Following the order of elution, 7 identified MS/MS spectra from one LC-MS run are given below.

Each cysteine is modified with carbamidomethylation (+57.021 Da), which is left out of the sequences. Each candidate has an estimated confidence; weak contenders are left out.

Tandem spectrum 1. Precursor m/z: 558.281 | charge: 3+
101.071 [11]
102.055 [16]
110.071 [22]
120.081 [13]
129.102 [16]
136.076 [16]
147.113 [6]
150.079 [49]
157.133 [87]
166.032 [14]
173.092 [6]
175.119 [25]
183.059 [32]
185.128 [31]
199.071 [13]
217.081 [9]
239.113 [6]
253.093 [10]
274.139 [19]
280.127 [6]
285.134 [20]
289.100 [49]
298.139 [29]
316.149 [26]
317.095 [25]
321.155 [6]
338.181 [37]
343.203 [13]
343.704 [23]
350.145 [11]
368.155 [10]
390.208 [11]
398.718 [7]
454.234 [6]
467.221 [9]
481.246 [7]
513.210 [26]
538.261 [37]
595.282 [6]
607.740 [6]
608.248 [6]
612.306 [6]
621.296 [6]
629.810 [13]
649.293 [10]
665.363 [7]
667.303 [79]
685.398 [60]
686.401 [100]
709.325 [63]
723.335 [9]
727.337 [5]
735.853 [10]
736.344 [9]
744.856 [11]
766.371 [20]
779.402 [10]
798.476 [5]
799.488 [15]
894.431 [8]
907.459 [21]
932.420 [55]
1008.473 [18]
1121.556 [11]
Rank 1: ALETHLNQVEAEYR
Estimated probability: 99%
Labelled peaks:
m/z 175.119: y1 +R
m/z 338.181: y2 +Y
m/z 467.221: y3 +E
m/z 538.261: y4 +A
m/z 667.303: y5 +E
m/z 766.371: y6 +V
m/z 894.431: y7 +Q
m/z 1008.473: y8 +N
m/z 1121.556: y9 +L
m/z 629.810: y10²⁺ +H
m/z 744.856: y12²⁺ +ET
m/z 185.128: b2 +AL
m/z 665.363: b6
m/z 779.402: b7 +N
m/z 390.208: b7²⁺
m/z 907.459: b8 +Q
m/z 454.234: b8²⁺
m/z 321.155: y2-NH3
m/z 649.293: y5-H2O
m/z 621.296: y10-NH3²⁺
m/z 735.853: y12-H2O²⁺
m/z 736.344: y12-NH3²⁺
m/z 157.133: a2
m/z 350.145: internal ETH-H2O
m/z 368.155: internal ETH
m/z 101.071: Q immonium
m/z 102.055: E immonium
m/z 110.071: H immonium
m/z 136.076: Y immonium

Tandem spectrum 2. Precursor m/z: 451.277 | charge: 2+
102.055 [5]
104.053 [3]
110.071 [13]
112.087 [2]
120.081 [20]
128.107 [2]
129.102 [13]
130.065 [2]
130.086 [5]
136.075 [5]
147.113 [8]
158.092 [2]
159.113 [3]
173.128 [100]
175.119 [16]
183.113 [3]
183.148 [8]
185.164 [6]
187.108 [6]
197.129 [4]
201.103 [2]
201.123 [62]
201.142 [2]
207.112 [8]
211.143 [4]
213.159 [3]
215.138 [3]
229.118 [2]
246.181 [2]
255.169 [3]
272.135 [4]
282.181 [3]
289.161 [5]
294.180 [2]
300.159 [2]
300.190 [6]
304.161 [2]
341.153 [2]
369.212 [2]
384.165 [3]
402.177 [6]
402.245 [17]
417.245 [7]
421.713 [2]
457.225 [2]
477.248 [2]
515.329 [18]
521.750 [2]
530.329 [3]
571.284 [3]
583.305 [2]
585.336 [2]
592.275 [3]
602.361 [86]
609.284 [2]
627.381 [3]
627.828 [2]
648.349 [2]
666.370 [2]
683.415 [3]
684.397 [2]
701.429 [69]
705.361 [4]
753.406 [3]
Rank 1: SLVSLINR
Estimated probability: 99%
Labelled peaks:
m/z 175.119: y1 +R
m/z 289.161: y2 +N
m/z 402.245: y3 +I
m/z 515.329: y4 +L
m/z 602.361: y5 +S
m/z 701.429: y6 +V
m/z 201.123: b2 +SL
m/z 300.190: b3 +V
m/z 158.092: y1-NH3
m/z 272.135: y2-NH3
m/z 585.336: y5-NH3
m/z 683.415: y6-H2O
m/z 684.397: y6-NH3
m/z 183.113: b2-H2O
m/z 282.181: b3-H2O
m/z 369.212: b4-H2O
m/z 173.128: a2
m/z 159.113: internal VS-CO
m/z 185.164: internal LV-CO
m/z 187.108: internal VS
m/z 213.159: internal LV
m/z 112.087: R-NH3 immonium

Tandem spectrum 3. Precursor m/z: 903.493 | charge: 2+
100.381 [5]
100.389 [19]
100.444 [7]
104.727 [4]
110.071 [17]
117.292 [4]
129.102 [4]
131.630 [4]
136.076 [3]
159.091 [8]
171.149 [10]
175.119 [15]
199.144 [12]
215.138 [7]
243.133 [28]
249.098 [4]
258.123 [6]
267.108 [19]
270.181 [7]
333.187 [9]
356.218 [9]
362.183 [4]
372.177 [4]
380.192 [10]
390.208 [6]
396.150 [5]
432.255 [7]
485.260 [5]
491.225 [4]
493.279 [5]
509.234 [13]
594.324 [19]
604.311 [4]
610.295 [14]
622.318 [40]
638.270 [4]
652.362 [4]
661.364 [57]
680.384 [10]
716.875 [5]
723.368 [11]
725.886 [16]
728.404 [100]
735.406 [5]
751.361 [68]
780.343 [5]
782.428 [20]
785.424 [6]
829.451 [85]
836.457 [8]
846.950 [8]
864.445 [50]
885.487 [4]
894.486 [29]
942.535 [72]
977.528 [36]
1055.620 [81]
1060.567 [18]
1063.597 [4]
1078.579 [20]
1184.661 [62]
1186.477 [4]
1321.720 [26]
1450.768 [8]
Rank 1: LEIEHELLTPAQVSAR
Estimated probability: 99%
Labelled peaks:
m/z 175.119: y1 +R
m/z 333.187: y3 +SA
m/z 432.255: y4 +V
m/z 728.404: y7 +PAQ
m/z 829.451: y8 +T
m/z 942.535: y9 +L
m/z 1055.620: y10 +L
m/z 1184.661: y11 +E
m/z 1321.720: y12 +H
m/z 661.364: y12²⁺
m/z 1450.768: y13 +E
m/z 725.886: y13²⁺
m/z 782.428: y14²⁺ +I
m/z 846.950: y15²⁺ +E
m/z 243.133: b2 +LE
m/z 356.218: b3 +I
m/z 485.260: b4 +E
m/z 622.318: b5 +H
m/z 751.361: b6 +E
m/z 864.445: b7 +L
m/z 977.528: b8 +L
m/z 1078.579: b9 +T
m/z 652.362: y12-H2O²⁺
m/z 716.875: y13-H2O²⁺
m/z 604.311: b5-H2O
m/z 1060.567: b9-H2O
m/z 215.138: a2
m/z 594.324: a5
m/z 723.368: a6
m/z 894.486: p-H2O²⁺
m/z 249.098: internal EH-H2O
m/z 267.108: internal EH
m/z 362.183: internal IEH-H2O
m/z 372.177: internal EIE
m/z 380.192: internal IEH
m/z 396.150: internal EHE
m/z 493.279: internal HELL
m/z 509.234: internal EIEH
m/z 110.071: H immonium

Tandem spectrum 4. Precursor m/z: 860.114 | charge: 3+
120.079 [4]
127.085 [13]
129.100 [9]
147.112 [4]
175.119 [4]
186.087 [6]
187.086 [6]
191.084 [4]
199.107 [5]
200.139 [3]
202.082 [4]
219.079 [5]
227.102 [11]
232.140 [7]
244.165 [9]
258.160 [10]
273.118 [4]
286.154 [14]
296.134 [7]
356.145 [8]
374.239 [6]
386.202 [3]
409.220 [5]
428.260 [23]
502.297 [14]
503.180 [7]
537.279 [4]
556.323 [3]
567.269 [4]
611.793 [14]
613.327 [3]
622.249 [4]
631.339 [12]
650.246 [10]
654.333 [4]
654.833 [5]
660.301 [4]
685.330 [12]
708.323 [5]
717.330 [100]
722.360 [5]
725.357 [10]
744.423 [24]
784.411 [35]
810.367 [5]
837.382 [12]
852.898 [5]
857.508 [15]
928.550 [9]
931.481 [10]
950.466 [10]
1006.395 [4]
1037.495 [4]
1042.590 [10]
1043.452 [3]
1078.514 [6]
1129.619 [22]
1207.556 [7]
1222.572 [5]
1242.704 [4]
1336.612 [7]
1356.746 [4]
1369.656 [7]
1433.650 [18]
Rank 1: SAHLQNADLSNANLSNAILEGANLK
Estimated probability: 99%
Labelled peaks:
m/z 147.112: y1 +K
m/z 374.239: y3 +NL
m/z 502.297: y5 +GA
m/z 631.339: y6 +E
m/z 744.423: y7 +L
m/z 857.508: y8 +I
m/z 928.550: y9 +A
m/z 1042.590: y10 +N
m/z 1129.619: y11 +S
m/z 1242.704: y12 +L
m/z 1356.746: y13 +N
m/z 296.134: b3 +SAH
m/z 409.220: b4 +L
m/z 537.279: b5 +Q
m/z 722.360: b7 +NA
m/z 837.382: b8 +D
m/z 950.466: b9 +L
m/z 1037.495: b10 +S
m/z 1222.572: b12 +NA
m/z 611.793: b12²⁺
m/z 1336.612: b13 +N
m/z 725.357: b14²⁺ +L
m/z 129.100: y1-H2O
m/z 613.327: y6-H2O
m/z 567.269: b11-H2O²⁺
m/z 660.301: b13-NH3²⁺
m/z 852.898: b17-NH3²⁺
m/z 273.118: internal SNA
m/z 386.202: internal LSNA
Likely co-fragmented peptide: VWPEEM(+15.99)FPMQPVGR [z=2] - y1 175.119, y2 232.140, b2 286.154, y4 428.260, y5 556.323, y7 784.411, y8 931.481, y9 1078.514, y10 1207.556, y12 1433.650

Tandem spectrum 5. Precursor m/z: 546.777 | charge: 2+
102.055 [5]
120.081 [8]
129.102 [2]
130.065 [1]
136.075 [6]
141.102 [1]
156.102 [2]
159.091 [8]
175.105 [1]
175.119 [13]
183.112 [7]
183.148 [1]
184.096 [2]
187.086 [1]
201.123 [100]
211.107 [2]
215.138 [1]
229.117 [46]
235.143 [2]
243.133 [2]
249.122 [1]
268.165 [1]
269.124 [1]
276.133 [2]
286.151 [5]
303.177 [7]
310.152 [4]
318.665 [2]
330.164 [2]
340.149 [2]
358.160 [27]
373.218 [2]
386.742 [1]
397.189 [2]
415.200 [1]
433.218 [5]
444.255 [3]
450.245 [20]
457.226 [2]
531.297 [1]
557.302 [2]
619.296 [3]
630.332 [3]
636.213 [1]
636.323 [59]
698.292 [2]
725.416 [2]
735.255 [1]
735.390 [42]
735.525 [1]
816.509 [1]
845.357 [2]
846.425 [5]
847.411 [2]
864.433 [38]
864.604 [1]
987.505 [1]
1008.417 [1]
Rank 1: DLEVWFQR
Estimated probability: 99%
Labelled peaks:
m/z 175.119: y1 +R
m/z 303.177: y2 +Q
m/z 450.245: y3 +F
m/z 636.323: y4 +W
m/z 318.665: y4²⁺
m/z 735.390: y5 +V
m/z 864.433: y6 +E
m/z 229.117: b2 +DL
m/z 358.160: b3 +E
m/z 457.226: b4 +V
m/z 286.151: y2-NH3
m/z 433.218: y3-NH3
m/z 619.296: y4-NH3
m/z 310.152: y4-NH3²⁺
m/z 846.425: y6-H2O
m/z 847.411: y6-NH3
m/z 211.107: b2-H2O
m/z 340.149: b3-H2O
m/z 201.123: a2
m/z 330.164: a3
m/z 215.138: internal LE-CO
m/z 243.133: internal LE
m/z 276.133: internal FQ
m/z 102.055: E immonium
m/z 120.081: F immonium
m/z 159.091: W immonium

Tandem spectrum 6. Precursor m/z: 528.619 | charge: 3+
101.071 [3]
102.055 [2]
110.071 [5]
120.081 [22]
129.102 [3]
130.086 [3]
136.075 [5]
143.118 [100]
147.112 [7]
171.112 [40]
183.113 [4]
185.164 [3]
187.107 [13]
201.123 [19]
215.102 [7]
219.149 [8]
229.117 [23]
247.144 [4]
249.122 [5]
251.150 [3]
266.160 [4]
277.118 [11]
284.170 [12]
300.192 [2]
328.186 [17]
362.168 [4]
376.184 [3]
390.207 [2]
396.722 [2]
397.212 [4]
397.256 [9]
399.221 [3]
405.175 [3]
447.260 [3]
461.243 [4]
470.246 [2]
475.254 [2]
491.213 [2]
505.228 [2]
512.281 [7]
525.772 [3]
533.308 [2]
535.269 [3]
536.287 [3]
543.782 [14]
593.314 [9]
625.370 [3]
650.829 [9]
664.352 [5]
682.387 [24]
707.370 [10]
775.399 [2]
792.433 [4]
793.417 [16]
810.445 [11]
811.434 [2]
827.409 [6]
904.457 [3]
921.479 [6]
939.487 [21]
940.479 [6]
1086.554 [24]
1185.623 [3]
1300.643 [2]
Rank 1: AVLDVFEQGLDLHK
Estimated probability: 99%
Labelled peaks:
m/z 147.112: y1 +K
m/z 284.170: y2 +H
m/z 397.256: y3 +L
m/z 512.281: y4 +D
m/z 625.370: y5 +L
m/z 682.387: y6 +G
m/z 810.445: y7 +Q
m/z 939.487: y8 +E
m/z 470.246: y8²⁺
m/z 1086.554: y9 +F
m/z 543.782: y9²⁺
m/z 1185.623: y10 +V
m/z 593.314: y10²⁺
m/z 1300.643: y11 +D
m/z 650.829: y11²⁺
m/z 707.370: y12²⁺ +L
m/z 171.112: b2 +AV
m/z 399.221: b4 +LD
m/z 129.102: y1-H2O
m/z 130.086: y1-NH3
m/z 266.160: y2-H2O
m/z 792.433: y7-H2O
m/z 793.417: y7-NH3
m/z 396.722: y7-H2O²⁺
m/z 397.212: y7-NH3²⁺
m/z 921.479: y8-H2O
m/z 461.243: y8-H2O²⁺
m/z 535.269: y9-NH3²⁺
m/z 143.118: a2
m/z 187.107: internal DV-CO
m/z 201.123: internal LD-CO
m/z 215.102: internal DV
m/z 219.149: internal VF-CO
m/z 229.117: internal LD
m/z 247.144: internal VF
m/z 249.122: internal FE-CO
m/z 251.150: internal LH
m/z 277.118: internal FE
m/z 328.186: internal VLD
m/z 362.168: internal DVF
m/z 376.184: internal VFE
m/z 405.175: internal FEQ
m/z 475.254: internal LDVF
m/z 491.213: internal DVFE
m/z 101.071: Q immonium
m/z 102.055: E immonium
m/z 110.071: H immonium
m/z 120.081: F immonium

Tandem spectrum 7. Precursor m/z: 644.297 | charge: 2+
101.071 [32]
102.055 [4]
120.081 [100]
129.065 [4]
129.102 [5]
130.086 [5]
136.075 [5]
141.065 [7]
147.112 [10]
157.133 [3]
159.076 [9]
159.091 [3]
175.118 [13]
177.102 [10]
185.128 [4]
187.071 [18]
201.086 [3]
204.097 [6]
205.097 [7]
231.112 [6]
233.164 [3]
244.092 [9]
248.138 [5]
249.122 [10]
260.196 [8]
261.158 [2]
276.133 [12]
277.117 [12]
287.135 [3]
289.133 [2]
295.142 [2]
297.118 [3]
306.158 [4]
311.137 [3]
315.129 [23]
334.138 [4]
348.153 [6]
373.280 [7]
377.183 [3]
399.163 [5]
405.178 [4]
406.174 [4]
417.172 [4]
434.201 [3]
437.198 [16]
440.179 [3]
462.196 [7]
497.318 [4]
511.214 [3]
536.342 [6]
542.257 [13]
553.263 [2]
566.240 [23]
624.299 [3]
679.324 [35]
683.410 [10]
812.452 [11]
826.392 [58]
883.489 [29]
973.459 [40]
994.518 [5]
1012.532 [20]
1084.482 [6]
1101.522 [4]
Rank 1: ADQFFLEMMR
Estimated probability: 99%
Labelled peaks:
m/z 175.118: y1 +R
m/z 306.158: y2 +M
m/z 437.198: y3 +M
m/z 566.240: y4 +E
m/z 679.324: y5 +L
m/z 826.392: y6 +F
m/z 973.459: y7 +F
m/z 1101.522: y8 +Q
m/z 187.071: b2 +AD
m/z 315.129: b3 +Q
m/z 462.196: b4 +F
m/z 289.133: y2-NH3
m/z 1084.482: y8-NH3
m/z 542.257: y8-H2O²⁺
m/z 297.118: b3-H2O
m/z 159.076: a2
m/z 287.135: a3
m/z 434.201: a4
m/z 233.164: internal FL-CO
m/z 244.092: internal DQ
m/z 261.158: internal FL
m/z 295.142: internal FF
m/z 101.071: Q immonium
m/z 102.055: E immonium
m/z 120.081: F immonium
Likely co-fragmented peptide: AGFEAEFYLLK [z=2] - b2 129.065, y1 147.112, y2 260.196, b3 276.133, y3 373.280, b4 405.178, y4 536.342, y5 683.410, y6 812.452, y7 883.489, y8 1012.532

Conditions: Organism: Marchantia polymorpha. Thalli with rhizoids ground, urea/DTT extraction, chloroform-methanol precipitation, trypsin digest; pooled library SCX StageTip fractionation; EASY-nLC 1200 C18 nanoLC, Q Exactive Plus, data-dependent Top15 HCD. Sample conditions: run type: fraction series; material: thallus with rhizoids; pooled conditions: Tak-1, Tak-2, Mpfer-1, Mpmri-1; extract: strong cation exchange fractionation; fraction: SCX fraction 8. Digestion was done with trypsin. Instrument: Q Exactive Plus (fragmentation by HCD).